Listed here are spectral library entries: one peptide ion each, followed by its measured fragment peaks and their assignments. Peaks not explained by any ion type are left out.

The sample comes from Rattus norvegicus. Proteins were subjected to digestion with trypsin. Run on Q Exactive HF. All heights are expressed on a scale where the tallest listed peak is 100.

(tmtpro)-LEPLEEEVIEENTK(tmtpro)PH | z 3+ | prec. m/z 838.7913
110.07 12 <imm. H>
156.08 33 <y1>
235.12 38 <y2-H2O>
241.08 9 <int. EE-H2O>
243.13 6 <int. LE>
253.13 70 <y2>
259.09 29 <int. EE>
305.21 31 <tag ion>
340.19 13 <int. EPL>
370.12 4 <int. EEE-H2O>
388.14 6 <int. EEE>
390.30 6 <a1>
418.30 23 <b1>
469.23 13 <int. EPLE>
519.35 5 <a2>
530.36 14 <int. K(tmtpro)P>
534.36 9 <int. TK(tmtpro)>
547.34 100 <b2>
598.27 14 <int. PLEEE>
644.39 23 <b3>
648.40 9 <int. NTK(tmtpro)>
685.43 10 <y3>
697.34 7 <int. PLEEEV>
729.48 9 <a4>
757.48 69 <b4>
777.44 14 <int. ENTK(tmtpro)>
786.48 13 <y4>
886.52 85 <b5>
900.52 21 <y5>
1011.55 9 <y6-H2O>
1015.56 57 <b6>
1029.57 23 <y6>
1140.60 8 <y7-H2O>
1144.61 96 <b7>
1158.61 33 <y7>
1215.69 5 <a8>
1243.68 56 <b8>
1271.69 26 <y8>
1356.76 15 <b9>
1370.76 8 <y9>
1485.80 9 <b10>
1614.85 5 <b11>
1628.84 5 <y11>
1968.03 11 <y14>
2244.22 11 <b14-H2O>
2262.24 22 <b14>
2514.36 27 <precursor>
Confidence in the match: 0.99

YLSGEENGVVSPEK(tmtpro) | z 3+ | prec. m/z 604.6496
136.08 30 <imm. Y>
157.10 8 <int. GV>
185.09 5 <int. SP>
187.11 2 <int. VS>
199.11 9 <int. PE-CO>
227.10 5 <int. PE>
249.16 20 <a2>
271.14 3 <int. NGV>
274.10 3 <int. SGE>
277.15 7 <b2>
305.21 7 <tag ion>
330.20 3 <y3-H2O++>
403.15 3 <int. SGEE>
451.32 45 <y1>
550.25 2 <b5>
562.35 9 <y2-H2O>
580.36 40 <y2>
677.42 100 <y3>
679.29 3 <b6>
764.45 33 <y4>
793.34 2 <b7>
832.35 4 <b8-H2O>
833.33 4 <b8-NH3>
850.36 16 <b8>
863.52 9 <y5>
931.42 3 <b9-H2O>
949.43 4 <b9>
Confidence in the match: 0.99

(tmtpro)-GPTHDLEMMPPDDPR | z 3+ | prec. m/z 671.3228
110.07 24 <imm. H>
158.09 2 <y1-NH3>
175.12 14 <y1>
253.09 4 <int. HD>
254.16 3 <y2-H2O>
255.15 5 <y2-NH3>
272.17 100 <y2>
305.21 3 <tag ion>
310.14 2 <int. PPD>
328.11 5 <int. PDD>
358.16 1 <int. DLE>
362.24 5 <b1>
425.17 18 <int. PPDD>
532.34 3 <a3>
542.33 4 <b3-H2O>
560.34 18 <b3>
599.28 3 <y5>
669.40 6 <a4>
679.31 2 <y6-NH3>
679.39 3 <b4-H2O>
696.33 17 <y6>
697.40 11 <b4>
794.41 2 <b5-H2O>
812.42 78 <b5>
827.37 4 <y7>
897.51 7 <a6>
925.51 22 <b6>
958.41 5 <y8>
1026.55 8 <a7>
1036.54 3 <b7-H2O>
1054.55 58 <b7>
1087.46 3 <y9>
1157.59 2 <a8>
1167.58 2 <b8-H2O>
1185.59 14 <b8>
1200.54 1 <y10>
1288.64 1 <a9>
1316.64 2 <b9>
Confidence in the match: 0.99

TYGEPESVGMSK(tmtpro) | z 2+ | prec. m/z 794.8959
136.08 5 <imm. Y>
187.07 3 <int. GE>
199.11 10 <int. EP-CO>
209.09 2 <int. EP-H2O>
221.09 2 <int. YG>
227.10 22 <int. EP>
237.12 32 <a2>
244.13 2 <int. SVG>
265.12 17 <b2>
284.13 5 <int. GEP>
296.12 14 <int. PES-H2O>
304.13 3 <b3-H2O>
305.21 5 <tag ion>
314.13 21 <int. PES>
322.14 18 <b3>
350.13 3 <int. YGE>
413.20 4 <int. PESV>
423.19 4 <a4>
451.18 5 <b4>
451.32 18 <y1>
470.23 2 <int. PESVG>
538.35 38 <y2>
601.27 1 <int. PESVGM>
669.39 18 <y3>
708.40 3 <y4-H2O>
726.41 100 <y4>
825.48 23 <y5>
845.37 1 <b8-H2O>
912.51 31 <y6>
1023.54 3 <y7-H2O>
1041.56 8 <y7>
1120.60 3 <y8-H2O>
1121.60 4 <y8-H2O isotope>
1138.61 48 <y8>
1324.67 3 <y10>
Confidence in the match: 0.99